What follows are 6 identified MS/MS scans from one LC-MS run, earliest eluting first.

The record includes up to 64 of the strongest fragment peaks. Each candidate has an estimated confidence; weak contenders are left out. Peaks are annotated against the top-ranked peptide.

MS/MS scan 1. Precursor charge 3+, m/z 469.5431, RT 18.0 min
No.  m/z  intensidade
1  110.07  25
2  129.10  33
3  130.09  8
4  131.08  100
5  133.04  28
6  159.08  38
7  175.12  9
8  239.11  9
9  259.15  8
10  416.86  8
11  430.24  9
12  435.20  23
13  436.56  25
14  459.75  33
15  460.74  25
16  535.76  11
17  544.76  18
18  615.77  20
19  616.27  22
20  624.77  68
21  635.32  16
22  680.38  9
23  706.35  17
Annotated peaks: 110.07: Imm-H | 129.10: y1-18 | 130.09: y1-17 | 131.08: a2 | 133.04: Imm-C(cam) | 159.08: b2 | 239.11: internal HT | 435.20: y3 | 535.76: y10-18^2 | 544.76: y10^2 | 615.77: y11-18^2 | 616.27: y11-17^2 | 624.77: y11^2 | 635.32: y5 | 706.35: y6
Ranking:
1. SAC(+57.02)SGHTATVC(+57.02)QK, probability 90%
Precursor error: -0.3 ppm
Order taken from the database: S1-A2, S4-T7, T9-V10, C11-K13

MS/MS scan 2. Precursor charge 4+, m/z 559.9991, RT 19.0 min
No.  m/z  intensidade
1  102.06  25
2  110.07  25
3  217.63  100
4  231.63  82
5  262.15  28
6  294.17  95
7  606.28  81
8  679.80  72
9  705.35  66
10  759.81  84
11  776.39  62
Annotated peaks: 102.06: Imm-E | 110.07: Imm-H | 231.63: b4^2 | 262.15: y2 | 294.17: b2 | 606.28: y5 | 679.80: y13^2 | 705.35: y6 | 759.81: y14^2 | 776.39: y7
Ranking:
1. RHPAAGEC(+57.02)GDSDAHAVSQESR, probability 90%
Precursor error: -0.1 ppm
Protein's organism: Toxoplasma gondii
Order taken from the database: R1-H2, P3-A4, A5-E7, G9-H14, S17-E19, S20-R21

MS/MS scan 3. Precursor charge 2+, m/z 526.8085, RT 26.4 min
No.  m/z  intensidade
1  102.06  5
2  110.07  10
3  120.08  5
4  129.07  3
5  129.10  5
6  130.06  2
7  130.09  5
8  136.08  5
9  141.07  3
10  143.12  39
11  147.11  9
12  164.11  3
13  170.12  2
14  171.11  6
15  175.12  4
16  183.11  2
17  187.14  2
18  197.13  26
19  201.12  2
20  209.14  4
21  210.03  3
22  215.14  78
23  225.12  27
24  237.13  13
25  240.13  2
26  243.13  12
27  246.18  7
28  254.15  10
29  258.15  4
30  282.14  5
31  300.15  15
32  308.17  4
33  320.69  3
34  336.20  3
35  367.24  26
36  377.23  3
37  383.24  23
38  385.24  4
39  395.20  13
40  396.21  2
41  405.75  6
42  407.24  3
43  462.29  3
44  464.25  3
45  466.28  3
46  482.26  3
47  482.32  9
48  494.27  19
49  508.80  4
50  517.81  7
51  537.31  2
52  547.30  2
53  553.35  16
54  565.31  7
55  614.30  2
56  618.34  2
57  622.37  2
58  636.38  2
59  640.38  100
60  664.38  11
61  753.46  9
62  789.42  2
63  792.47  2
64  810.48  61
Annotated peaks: 102.06: a1 | 110.07: Imm-H | 129.10: y1-18 | 130.09: y1-17 | 143.12: internal LG-28 | 147.11: y1 | 171.11: internal LG | 183.11: internal IS-18 | 201.12: internal IS | 209.14: internal VH-28 | 215.14: a2 | 225.12: b2-18 | 237.13: internal VH | 240.13: internal GIS-18 | 243.13: b2 | 246.18: y2 | 258.15: internal GIS | 282.14: b3-18 | 300.15: b3 | 308.17: internal AVH | 320.69: y6^2 | 336.20: internal VHV | 377.23: y7^2 | 383.24: y3 | 405.75: y8^2 | 407.24: internal AVHV | 462.29: y9^2 | 482.26: b5-18 | 553.35: y5 | 622.37: y6-18 | 640.38: y6 | 753.46: y7 | 792.47: y8-18 | 810.48: y8
Ranking:
1. ELGISAVHVK, probability 99%
Precursor error: -0.1 ppm
Protein's organism: Toxoplasma gondii
Order taken from the database: A6-V7

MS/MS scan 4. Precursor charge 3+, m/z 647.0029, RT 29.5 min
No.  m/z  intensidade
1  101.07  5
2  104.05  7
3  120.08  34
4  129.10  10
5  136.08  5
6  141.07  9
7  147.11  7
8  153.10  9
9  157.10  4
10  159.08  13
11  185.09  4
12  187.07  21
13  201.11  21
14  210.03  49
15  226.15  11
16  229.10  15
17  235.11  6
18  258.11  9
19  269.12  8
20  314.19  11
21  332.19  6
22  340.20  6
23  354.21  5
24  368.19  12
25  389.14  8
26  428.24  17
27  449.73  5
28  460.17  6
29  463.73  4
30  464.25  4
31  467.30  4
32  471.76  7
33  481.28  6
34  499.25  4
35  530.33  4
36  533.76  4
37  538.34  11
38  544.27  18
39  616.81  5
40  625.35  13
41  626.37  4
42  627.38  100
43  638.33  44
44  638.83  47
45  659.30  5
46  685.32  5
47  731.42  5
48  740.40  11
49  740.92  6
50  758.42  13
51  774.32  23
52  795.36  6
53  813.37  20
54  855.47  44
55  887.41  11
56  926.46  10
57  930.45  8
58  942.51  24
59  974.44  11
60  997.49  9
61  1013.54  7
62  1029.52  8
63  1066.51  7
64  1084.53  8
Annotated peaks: 101.07: Imm-Q | 104.05: Imm-M | 129.10: y1-18 | 147.11: y1 | 157.10: internal SP-28 | 159.08: a2 | 185.09: internal SP | 187.07: b2 | 201.11: internal PM-28 | 226.15: internal PK | 229.10: internal PM | 258.11: b3 | 269.12: internal PGN | 314.19: y6^2 | 354.21: internal PKQ | 368.19: internal PGNV | 428.24: y8^2 | 460.17: b5 | 463.73: b9^2 | 467.30: internal PKQI | 471.76: y9^2 | 499.25: b10^2 | 530.33: y5 | 533.76: b11-18^2 | 538.34: internal PKQIA | 627.38: y6 | 685.32: b7 | 731.42: y14-18^2 | 758.42: y7 | 795.36: b8-18 | 813.37: b8 | 855.47: y8 | 926.46: b9 | 942.51: y9 | 997.49: b10 | 1013.54: y10 | 1066.51: b11-18 | 1084.53: b11
Ranking:
1. ADASDPKQIASPMPGNVLK, probability 99%
Precursor error: -0.6 ppm
Protein's organism: Toxoplasma gondii
Order taken from the database: A1-D2, S4-D5, P6-K7, G15-L18

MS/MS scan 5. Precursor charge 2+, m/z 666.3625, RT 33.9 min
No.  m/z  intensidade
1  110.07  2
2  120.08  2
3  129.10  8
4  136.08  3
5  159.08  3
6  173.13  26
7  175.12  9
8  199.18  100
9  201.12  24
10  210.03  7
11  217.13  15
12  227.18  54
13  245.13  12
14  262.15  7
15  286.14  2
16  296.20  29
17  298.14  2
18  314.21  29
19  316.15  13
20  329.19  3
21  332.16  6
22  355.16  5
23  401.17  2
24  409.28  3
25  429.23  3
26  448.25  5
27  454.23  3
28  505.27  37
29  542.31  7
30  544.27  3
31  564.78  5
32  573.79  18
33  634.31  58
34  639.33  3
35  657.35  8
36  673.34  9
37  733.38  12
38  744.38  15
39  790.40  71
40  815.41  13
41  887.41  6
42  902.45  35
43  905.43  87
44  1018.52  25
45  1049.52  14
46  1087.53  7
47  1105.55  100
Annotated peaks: 173.13: internal LS-28 | 175.12: y1 | 199.18: a2 | 201.12: internal LS | 227.18: b2 | 262.15: y2 | 286.14: internal LDG | 296.20: b3-18 | 298.14: internal SLD-18 | 314.21: b3 | 316.15: internal SLD | 401.17: internal DGVE | 409.28: b4-18 | 448.25: y4 | 505.27: y5 | 544.27: y11-18^2 | 634.31: y6 | 657.35: precursor-18^2 | 733.38: y7 | 790.40: y8 | 887.41: y9-18 | 905.43: y9 | 1018.52: y10 | 1087.53: y11-18 | 1105.55: y11
Ranking:
1. LLSLDGVEGSVSR, probability 99%
Precursor error: +0.9 ppm
Protein's organism: Toxoplasma gondii
Order taken from the database: S10-V11

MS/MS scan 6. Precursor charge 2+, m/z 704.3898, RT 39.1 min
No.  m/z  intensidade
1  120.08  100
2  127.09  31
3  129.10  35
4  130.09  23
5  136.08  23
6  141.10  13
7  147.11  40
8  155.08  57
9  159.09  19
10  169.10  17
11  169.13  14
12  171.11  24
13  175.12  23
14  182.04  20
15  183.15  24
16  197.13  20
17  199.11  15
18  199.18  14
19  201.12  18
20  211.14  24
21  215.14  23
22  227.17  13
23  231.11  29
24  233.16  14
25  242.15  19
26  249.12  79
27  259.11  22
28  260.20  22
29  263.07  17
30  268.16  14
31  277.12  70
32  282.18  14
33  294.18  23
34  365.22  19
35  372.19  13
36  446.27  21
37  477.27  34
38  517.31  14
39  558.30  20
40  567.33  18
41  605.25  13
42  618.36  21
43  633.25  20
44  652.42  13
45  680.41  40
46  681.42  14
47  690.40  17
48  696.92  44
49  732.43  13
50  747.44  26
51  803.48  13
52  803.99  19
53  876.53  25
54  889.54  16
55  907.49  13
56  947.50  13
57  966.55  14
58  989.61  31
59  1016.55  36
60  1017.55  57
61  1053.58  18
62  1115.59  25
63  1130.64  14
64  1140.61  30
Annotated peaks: 127.09: a2 | 129.10: y1-18 | 130.09: y1-17 | 136.08: Imm-Y | 147.11: y1 | 155.08: b2 | 268.16: b3 | 690.40: y6 | 803.48: y7 | 966.55: y8 | 1053.58: y9 | 1140.61: y10
Ranking:
1. GPLSSYLIELTSK, probability 99%
Precursor error: -0.5 ppm
Protein's organism: Toxoplasma gondii
Order taken from the database: G1-P2, I8-S12

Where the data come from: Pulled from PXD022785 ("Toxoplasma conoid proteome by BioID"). This sample is of Toxoplasma gondii RH origin. The study sought to identify conoid-associated proteins in Toxoplasma gondii tachyzoites by proximity biotinylation (BioID). Three apical bait proteins (SAS6L, RNG2, MORN3) were fused to the biotin ligase BirA*, and streptavidin-enriched proteins were compared with those from the untagged parental line by label-free spectral counting. About 2 billion tachyzoites given 150 µM biotin for 24 h, lysed in RIPA, streptavidin magnetic bead enrichment, on-bead trypsin digestion, C18 desalting; nano-UPLC C18 30-min gradient, Q Exactive DDA top-20 HCD, positive mode. The digest was prepared with trypsin. Acquisition instrument: Q Exactive.